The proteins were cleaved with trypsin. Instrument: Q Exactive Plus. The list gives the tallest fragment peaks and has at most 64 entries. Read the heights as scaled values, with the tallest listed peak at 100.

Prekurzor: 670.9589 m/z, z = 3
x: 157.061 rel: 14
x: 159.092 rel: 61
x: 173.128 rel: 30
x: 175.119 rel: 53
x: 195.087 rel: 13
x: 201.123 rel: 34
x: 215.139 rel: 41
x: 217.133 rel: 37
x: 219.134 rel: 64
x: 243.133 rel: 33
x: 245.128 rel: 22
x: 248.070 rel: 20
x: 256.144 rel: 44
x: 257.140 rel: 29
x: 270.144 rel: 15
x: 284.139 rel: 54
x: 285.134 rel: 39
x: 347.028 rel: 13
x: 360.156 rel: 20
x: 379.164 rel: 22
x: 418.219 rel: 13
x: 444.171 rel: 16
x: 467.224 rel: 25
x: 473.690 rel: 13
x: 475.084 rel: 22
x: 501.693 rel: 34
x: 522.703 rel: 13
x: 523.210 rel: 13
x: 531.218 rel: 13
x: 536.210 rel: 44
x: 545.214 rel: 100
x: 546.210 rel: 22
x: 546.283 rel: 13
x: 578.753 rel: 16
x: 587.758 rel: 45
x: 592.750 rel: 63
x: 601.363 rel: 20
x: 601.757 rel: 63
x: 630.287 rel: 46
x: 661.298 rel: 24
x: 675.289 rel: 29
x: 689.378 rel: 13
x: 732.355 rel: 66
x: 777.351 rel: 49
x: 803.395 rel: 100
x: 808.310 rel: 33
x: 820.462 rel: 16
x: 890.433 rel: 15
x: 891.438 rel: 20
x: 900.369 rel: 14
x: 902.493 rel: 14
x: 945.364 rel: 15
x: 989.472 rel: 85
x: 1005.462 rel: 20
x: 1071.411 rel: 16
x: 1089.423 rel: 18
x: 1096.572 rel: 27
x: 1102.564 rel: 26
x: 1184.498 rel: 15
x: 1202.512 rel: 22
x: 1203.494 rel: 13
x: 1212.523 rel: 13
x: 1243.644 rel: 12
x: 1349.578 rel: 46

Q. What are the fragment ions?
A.
* 219.13 = y2
* 379.16 = y3
* 285.13 = b2
* 808.31 = b6
* 945.36 = b7
* 501.69 = b8²⁺
* 1089.42 = b9
* 545.21 = b9²⁺
* 1202.51 = b10
* 601.76 = b10²⁺
* 1349.58 = b11
* 675.29 = b11²⁺
* 201.12 = y2-H2O
* 1071.41 = b9-H2O
* 536.21 = b9-H2O²⁺
* 1184.50 = b10-H2O
* 592.75 = b10-H2O²⁺
* 257.14 = a2
* 444.17 = internal PWC[Carbamidomethyl]
* 546.21 = internal C[Carbamidomethyl]TFH
* 159.09 = imm(W)

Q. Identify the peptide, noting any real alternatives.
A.
  HFDC[Carbamidomethyl]TFHGSIFPWC[Carbamidomethyl]SL (99%)

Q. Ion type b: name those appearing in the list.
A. b2, b6, b7, b8, b9, b10 and b11.

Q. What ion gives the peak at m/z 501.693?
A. m/z 501.693 represents b8²⁺, namely the first 8 residues (HFDCTFHG), charge 2+.